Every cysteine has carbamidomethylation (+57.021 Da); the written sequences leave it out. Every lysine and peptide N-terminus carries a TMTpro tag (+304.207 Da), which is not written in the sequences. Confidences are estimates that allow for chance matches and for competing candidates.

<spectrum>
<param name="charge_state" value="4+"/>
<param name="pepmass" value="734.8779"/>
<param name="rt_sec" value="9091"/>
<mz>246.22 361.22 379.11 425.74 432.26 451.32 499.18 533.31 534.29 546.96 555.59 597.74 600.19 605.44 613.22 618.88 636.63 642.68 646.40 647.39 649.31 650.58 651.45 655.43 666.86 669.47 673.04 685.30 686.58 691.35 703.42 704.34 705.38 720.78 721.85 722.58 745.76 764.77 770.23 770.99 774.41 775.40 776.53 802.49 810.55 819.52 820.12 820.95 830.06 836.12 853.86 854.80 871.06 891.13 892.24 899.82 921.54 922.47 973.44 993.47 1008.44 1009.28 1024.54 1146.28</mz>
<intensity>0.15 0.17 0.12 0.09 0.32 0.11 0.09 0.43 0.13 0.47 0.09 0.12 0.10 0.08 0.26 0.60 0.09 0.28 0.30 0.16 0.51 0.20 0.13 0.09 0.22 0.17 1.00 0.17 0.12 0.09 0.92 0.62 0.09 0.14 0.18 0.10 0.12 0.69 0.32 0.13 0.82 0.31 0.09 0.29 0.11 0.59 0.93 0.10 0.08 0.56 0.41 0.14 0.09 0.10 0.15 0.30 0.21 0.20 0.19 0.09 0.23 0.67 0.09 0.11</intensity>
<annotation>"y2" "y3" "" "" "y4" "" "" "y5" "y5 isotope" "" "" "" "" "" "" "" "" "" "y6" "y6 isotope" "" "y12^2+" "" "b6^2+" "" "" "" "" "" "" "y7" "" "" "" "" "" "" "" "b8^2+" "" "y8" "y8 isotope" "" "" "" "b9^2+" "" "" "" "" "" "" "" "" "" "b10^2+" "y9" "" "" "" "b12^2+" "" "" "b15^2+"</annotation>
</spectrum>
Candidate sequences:
1) KICALDDNVCM[+15.9949]AFAGLTADAR (confidence 0.99)
PTMs: oxidation on M11
Elemental formula: C112[13C]14H208N30[15N]4O39S3
Calculated monoisotopic mass: 2935.4851 Da
Precursor error: -0.9 ppm
Intensity explained: 34%
Cleavages seen: 12 of 20
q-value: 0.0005
Organism: Homo sapiens
Measured neutral mass: 2935.482 Da
Order not shown by the fragments: K1-D6, D7-N8, M11-A12, A20-R21

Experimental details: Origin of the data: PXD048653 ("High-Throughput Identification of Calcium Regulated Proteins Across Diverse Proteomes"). Material from Homo sapiens was analysed. Recorded for this sample: strain: HEK293T; material: cell lysate, soluble fraction after heating; treatment: thermal gradient 42-62 °C (PISA); fraction: 2. Digestion was done with trypsin. Instrument = Orbitrap Eclipse; fragmentation = CID. Fragment masses are of low resolution, good to about 0.5 m/z.